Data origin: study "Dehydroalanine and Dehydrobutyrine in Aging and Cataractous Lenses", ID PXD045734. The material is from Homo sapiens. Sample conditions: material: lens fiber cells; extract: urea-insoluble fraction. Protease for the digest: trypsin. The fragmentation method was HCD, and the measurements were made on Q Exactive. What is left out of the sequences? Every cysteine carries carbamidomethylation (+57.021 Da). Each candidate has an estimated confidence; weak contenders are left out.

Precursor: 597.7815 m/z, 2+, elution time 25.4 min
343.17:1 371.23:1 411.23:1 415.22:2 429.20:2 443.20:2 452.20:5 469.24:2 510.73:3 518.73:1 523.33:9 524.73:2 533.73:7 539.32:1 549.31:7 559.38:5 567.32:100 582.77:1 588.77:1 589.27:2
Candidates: not identified
Neutral mass: 1193.548 Da